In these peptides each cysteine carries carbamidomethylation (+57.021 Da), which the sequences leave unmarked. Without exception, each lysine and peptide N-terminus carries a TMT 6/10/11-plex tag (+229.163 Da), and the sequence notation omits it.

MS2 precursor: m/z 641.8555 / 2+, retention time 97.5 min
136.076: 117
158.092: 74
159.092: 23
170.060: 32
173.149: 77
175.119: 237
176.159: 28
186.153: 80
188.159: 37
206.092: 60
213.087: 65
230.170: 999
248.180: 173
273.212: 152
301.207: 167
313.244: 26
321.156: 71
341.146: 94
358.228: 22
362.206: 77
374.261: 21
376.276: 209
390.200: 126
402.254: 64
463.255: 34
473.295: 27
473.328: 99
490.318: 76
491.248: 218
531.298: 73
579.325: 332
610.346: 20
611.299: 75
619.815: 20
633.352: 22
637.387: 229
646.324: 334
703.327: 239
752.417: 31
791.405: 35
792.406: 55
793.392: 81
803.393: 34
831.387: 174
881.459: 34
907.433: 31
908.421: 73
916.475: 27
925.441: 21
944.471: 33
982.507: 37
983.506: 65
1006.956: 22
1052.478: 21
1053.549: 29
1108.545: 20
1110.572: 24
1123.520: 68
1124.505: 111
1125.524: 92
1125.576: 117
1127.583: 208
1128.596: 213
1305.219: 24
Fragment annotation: 230.170 is intact tag, 273.212 is a1, 301.207 is b1, 374.261 is a2, 376.276 is y1, 402.254 is b2, 473.295 is y2-NH3, 490.318 is y2, 531.298 is b3, 637.387 is y3, 646.324 is b4, 752.417 is y4, 793.392 is b5, 881.459 is y5, 907.433 is b6, 982.507 is y6
Best candidate: ATEDFNK (0.99)
PTMs: only the fixed ones
Elemental formula: C51[13C]8H93N11[15N]2O18
Precursor mass error: -0.5 ppm
Share of listed intensity explained: 39%
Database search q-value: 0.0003
Source protein: Fibrillin-1 (FBN1, P35555)
Location: 381-387
Organism: Homo sapiens
Precursor neutral mass: 1281.696 Da
Further peaks fit a co-eluting peptide: CTPDQLYR/2 at m/z 641.33, with 175.119 is y1, 491.248 is b2, 579.325 is y4, 703.327 is b4, 791.405 is y6, 831.387 is b5, 944.471 is b6

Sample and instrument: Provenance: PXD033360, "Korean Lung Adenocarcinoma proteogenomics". The origin of the sample is Homo sapiens. Conditions of this sample: material: lung tissue; clinical group: never-smoker lung adenocarcinoma without EGFR or ALK alteration; extract: tryptic peptides, high-pH reversed-phase fraction, global proteome; fraction: 6. The digesting enzyme was trypsin. Run on Q Exactive, fragmented with HCD.